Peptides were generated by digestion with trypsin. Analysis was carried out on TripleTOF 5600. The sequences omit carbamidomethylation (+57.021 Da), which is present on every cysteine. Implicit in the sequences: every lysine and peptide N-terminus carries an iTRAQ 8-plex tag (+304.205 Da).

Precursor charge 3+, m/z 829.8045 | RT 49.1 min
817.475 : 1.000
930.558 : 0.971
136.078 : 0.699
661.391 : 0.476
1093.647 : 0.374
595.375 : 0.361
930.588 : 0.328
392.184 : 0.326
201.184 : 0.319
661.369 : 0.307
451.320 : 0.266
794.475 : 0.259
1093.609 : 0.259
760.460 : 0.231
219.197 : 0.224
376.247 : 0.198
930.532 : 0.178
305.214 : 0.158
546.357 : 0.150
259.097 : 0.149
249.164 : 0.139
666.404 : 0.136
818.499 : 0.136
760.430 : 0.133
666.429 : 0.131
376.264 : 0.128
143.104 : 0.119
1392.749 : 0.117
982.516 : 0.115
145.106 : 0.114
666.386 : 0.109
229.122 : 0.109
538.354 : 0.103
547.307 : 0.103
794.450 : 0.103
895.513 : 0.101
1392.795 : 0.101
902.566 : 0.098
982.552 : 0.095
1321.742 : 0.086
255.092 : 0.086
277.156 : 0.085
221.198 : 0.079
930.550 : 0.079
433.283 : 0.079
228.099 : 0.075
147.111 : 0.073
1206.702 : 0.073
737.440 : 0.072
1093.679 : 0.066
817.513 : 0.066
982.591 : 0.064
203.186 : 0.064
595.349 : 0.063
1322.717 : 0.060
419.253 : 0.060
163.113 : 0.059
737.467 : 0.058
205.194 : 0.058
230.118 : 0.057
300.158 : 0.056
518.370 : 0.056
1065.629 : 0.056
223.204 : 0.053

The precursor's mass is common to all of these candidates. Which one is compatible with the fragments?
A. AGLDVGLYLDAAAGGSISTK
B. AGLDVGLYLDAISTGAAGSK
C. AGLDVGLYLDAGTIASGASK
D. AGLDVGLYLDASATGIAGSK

Final answer: B, AGLDVGLYLDAISTGAAGSK. Ion matches (b and y): 11 for A, 18 for B, 13 for C and 14 for D.

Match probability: 99%
Fragment matches:
- b6, 817.475
- b7, 930.558
- imm(Y), 136.078
- b4, 661.391
- y3, 595.375
- int. YLD, 392.184
- y1, 451.320
- y6, 794.475
- b8, 1093.609
- b5, 760.460
- b1, 376.247
- whole tag, 305.214
- b3, 546.357
- y4, 666.404
- b11, 1392.749
- y2, 538.354
- y7, 895.513
- a7, 902.566
- y8, 982.552
- b10, 1321.742
- int. LY, 277.156
- b9, 1206.702
- y5, 737.440
- int. LDA, 300.158
- a3, 518.370
- a8, 1065.629